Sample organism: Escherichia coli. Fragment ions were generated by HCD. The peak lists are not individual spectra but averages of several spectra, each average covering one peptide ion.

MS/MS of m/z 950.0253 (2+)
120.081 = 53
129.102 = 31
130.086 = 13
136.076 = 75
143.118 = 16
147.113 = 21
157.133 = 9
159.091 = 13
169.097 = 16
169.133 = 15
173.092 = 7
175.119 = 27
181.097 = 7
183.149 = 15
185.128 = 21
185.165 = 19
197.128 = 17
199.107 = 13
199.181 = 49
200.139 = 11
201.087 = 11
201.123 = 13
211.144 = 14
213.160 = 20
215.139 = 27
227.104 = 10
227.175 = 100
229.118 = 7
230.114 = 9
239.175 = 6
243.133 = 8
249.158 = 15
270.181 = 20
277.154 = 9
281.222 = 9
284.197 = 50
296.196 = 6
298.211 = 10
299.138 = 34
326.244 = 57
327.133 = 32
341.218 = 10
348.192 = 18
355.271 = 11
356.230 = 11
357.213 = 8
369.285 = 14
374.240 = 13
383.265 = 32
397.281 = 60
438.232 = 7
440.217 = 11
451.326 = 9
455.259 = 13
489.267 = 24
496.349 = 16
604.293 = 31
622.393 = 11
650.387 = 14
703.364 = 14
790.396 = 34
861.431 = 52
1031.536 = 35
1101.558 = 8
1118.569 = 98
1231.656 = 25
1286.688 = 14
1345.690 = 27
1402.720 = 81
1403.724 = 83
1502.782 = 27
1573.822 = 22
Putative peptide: ILVAVGN[Deamidated]ISGIASVDDQVK [high, 99%]
Mods: deamidation on N7
Calculated mass: 1898.0361 Da
Bond coverage: 14 of 18
From protein: Potassium binding protein Kbp (kbp, P0ADE6)
Matched peaks: 147.113 y1; 374.240 y3; 489.267 y4; 604.293 y5; 703.364 y6; 790.396 y7; 861.431 y8; 1031.536 y10; 1118.569 y11; 1231.656 y12; 1502.782 y15; 227.175 b2; 326.244 b3; 397.281 b4; 496.349 b5; 129.102 y1-H2O; 130.086 y1-NH3; 356.230 y3-H2O; 357.213 y3-NH3; 650.387 b7-H2O; 199.181 a2; 369.285 a4; 157.133 int IA-CO; 185.128 int IA; 185.165 int LV-CO; 201.123 int IS; 213.160 int LV; 229.118 int N[Deamidated]I; 270.181 int VAV; 284.197 int LVA; 383.265 int LVAV